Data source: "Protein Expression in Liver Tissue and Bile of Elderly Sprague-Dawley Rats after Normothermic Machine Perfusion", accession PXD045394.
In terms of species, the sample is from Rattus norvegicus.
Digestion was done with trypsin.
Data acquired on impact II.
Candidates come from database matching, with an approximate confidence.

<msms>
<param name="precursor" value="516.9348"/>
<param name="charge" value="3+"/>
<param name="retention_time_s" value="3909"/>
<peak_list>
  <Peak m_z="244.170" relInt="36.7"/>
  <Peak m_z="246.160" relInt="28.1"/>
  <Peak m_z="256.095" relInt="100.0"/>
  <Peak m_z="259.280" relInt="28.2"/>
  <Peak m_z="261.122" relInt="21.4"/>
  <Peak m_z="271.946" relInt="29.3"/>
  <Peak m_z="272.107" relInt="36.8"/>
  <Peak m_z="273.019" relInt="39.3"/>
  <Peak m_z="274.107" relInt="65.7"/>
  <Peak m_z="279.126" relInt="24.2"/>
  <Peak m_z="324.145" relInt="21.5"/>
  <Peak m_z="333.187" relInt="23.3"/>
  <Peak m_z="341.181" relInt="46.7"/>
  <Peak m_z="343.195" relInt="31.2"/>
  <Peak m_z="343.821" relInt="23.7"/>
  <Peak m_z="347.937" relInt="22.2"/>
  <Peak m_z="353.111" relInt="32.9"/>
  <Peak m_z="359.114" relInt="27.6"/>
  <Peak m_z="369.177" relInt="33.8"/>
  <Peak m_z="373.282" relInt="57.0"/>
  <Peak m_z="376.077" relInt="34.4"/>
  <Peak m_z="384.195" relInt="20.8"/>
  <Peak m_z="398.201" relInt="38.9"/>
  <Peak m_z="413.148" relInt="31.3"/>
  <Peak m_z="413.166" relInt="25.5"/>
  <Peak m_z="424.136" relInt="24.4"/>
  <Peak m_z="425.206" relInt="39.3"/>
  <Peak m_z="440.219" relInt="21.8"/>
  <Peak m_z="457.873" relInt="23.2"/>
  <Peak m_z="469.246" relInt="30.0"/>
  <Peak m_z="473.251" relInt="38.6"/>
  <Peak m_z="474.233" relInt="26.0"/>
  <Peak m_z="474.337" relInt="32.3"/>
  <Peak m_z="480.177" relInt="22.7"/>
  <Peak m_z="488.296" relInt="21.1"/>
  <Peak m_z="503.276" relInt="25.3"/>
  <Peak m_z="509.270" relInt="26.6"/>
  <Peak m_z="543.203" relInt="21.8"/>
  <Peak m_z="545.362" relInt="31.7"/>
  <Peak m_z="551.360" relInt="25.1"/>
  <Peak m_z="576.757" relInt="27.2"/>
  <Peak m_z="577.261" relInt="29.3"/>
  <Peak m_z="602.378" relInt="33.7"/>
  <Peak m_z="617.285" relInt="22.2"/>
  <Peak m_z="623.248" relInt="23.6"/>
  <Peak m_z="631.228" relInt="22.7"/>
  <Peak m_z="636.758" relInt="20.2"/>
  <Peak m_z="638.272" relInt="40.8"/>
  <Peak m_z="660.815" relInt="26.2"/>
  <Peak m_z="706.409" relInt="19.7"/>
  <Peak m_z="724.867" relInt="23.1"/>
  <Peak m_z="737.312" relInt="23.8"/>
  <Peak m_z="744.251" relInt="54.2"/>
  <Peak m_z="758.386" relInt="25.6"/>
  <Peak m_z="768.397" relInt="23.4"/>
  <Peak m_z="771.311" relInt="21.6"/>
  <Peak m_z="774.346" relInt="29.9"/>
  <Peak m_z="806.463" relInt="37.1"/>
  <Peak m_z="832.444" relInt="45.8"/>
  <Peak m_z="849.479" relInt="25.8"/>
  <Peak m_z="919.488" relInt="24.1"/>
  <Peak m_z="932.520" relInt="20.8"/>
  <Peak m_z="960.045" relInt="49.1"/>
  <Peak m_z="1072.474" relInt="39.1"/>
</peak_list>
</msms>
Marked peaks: 373.28 -> y3, 474.34 -> y4, 545.36 -> y5, 602.38 -> y6, 932.52 -> y9, 274.11 -> b3, 617.29 -> b6, 256.10 -> b3-H2O, 369.18 -> b4-H2O
Match: DASLMVTNDGATILK, 0.90
Formula: C65H113N17O24S
Precursor error: -2.5 ppm
Protein match: T-complex protein 1 subunit beta (Cct2, Q5XIM9)
Order not shown by the fragments: D1-S3, L4-V6, T7-D9, I13-K15